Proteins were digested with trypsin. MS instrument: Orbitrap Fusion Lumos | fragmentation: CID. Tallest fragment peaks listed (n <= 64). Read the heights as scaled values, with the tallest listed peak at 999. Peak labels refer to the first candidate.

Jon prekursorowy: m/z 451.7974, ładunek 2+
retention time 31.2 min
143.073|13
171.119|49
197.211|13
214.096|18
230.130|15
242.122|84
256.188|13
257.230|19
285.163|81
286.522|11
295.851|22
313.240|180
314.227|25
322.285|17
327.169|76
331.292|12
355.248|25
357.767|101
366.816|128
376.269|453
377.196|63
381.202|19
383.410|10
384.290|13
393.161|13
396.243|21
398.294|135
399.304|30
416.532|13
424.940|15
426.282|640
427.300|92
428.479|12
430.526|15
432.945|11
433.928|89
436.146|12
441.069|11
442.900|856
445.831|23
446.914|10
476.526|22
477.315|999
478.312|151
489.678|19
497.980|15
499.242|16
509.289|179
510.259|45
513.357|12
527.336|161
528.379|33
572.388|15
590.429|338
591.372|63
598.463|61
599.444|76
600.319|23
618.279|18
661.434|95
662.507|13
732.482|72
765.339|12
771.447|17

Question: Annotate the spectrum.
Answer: 376.269 -> y_1, 477.315 -> y_2, 590.429 -> y_3, 661.434 -> y_4, 732.482 -> y_5, 171.119 -> b_2, 426.282 -> b_5, 527.336 -> b_6, 572.388 -> y_3-H2O, 509.289 -> b_6-H2O, 478.312 -> y_2 M+1

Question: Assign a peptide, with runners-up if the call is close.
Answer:
1. VAAALTK(+229.16)	very strong